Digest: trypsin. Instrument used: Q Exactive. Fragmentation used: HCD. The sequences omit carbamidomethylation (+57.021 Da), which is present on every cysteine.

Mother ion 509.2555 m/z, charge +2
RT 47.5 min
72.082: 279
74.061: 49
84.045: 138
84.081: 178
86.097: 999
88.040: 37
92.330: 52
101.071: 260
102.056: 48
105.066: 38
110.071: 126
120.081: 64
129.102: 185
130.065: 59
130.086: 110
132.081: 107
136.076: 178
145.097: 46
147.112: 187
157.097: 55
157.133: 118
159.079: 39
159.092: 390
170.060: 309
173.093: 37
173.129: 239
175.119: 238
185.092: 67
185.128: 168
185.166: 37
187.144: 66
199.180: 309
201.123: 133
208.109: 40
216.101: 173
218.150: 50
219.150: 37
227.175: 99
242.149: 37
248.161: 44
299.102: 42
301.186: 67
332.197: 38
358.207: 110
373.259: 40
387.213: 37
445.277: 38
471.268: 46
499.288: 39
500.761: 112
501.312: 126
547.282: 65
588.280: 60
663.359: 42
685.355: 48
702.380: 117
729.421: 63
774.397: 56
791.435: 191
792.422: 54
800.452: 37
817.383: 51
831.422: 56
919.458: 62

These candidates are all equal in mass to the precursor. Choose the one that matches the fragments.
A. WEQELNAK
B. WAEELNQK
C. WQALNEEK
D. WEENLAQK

(A)

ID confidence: almost certain
Peak assignments: immonium E-H2O = 84.05 | immonium K-NH3 = 84.08 | immonium L/I = 86.10 | immonium Q = 101.07 | immonium E = 102.06 | y1-H2O = 129.10 | y1-NH3 = 130.09 | y1 = 147.11 | immonium W = 159.09 | y2-NH3 = 201.12 | y2 = 218.15 | y3 = 332.20 | y4 = 445.28 | y6-NH3 = 685.36 | y6 = 702.38 | y7 = 831.42